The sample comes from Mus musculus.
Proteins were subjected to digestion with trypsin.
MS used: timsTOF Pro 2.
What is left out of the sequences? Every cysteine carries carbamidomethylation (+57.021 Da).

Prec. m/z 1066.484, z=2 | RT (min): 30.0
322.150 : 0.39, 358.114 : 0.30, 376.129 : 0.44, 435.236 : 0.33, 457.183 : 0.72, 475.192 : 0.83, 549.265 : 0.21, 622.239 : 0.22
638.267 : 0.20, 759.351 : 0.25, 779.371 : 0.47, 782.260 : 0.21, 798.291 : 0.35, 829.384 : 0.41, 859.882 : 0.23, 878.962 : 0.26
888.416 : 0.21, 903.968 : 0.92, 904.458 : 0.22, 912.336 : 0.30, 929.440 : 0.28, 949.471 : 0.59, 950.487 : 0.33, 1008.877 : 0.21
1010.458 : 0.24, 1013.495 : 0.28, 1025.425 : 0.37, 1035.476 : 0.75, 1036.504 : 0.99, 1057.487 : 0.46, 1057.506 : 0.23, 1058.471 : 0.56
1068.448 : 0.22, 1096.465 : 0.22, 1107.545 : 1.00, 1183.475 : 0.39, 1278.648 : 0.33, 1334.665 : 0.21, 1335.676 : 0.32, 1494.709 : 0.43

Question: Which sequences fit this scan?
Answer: NCTVYCGGIASGLTDQLM[Oxidation]R (confidence 0.99)

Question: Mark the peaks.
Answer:
- y2, 322.150
- b3-H2O, 358.114
- b3, 376.129
- y3, 435.236
- b4-H2O, 457.183
- b4, 475.192
- b5, 638.267
- y6, 779.371
- b6, 798.291
- y15²⁺, 829.384
- b8, 912.336
- y17²⁺, 929.440
- y8, 949.471
- b9, 1025.425
- y9, 1036.504
- prec-H2O²⁺, 1057.487
- b10, 1096.465
- y10, 1107.545
- b11, 1183.475
- y13, 1334.665
- y13 iso1, 1335.676
- y14, 1494.709

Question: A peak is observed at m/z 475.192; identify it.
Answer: m/z 475.192, ion b4, the first 4 residues (NCTV), charge 1+.